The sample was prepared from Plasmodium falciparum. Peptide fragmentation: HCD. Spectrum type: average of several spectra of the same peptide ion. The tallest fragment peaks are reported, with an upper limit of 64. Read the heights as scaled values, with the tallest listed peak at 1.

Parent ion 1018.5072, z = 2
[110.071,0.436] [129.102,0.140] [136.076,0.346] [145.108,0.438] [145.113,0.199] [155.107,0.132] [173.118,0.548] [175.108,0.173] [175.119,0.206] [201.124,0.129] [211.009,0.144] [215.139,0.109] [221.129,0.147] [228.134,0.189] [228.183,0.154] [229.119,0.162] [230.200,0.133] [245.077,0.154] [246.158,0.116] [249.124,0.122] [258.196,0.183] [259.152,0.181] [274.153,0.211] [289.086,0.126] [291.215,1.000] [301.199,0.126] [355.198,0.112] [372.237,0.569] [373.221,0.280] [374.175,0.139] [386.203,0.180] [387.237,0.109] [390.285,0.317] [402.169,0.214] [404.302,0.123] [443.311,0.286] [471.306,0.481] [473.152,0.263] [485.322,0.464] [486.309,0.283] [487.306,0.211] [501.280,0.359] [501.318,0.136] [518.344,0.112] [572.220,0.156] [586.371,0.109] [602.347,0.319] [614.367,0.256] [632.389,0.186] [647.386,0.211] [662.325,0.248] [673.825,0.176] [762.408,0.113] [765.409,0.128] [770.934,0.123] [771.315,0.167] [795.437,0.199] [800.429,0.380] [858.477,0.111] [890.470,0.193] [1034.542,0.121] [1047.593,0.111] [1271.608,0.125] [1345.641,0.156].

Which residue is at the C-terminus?
K (lysine).

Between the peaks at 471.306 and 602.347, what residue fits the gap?
The difference is 131.041, which corresponds to methionine (M), residue mass 131.040.

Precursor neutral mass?
That works out to 2035.000 Da: (m/z − 1.00728) × 2.

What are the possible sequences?
(itraq4)-LGGVMYSYMGADEQVK(itraq4)
How sure: 0.99

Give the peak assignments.
136.076 immonium Y; 145.108 intact tag; 230.200 a1; 258.196 b1; 291.215 y1; 372.237 b3; 390.285 y2; 443.311 a4; 471.306 b4; 501.318 y3-NH3; 518.344 y3; 602.347 b5; 647.386 y4; 762.408 y5; 765.409 b6; 890.470 y7; 1271.608 y10

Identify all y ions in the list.
y1, y2, y3, y4, y5, y7 and y10.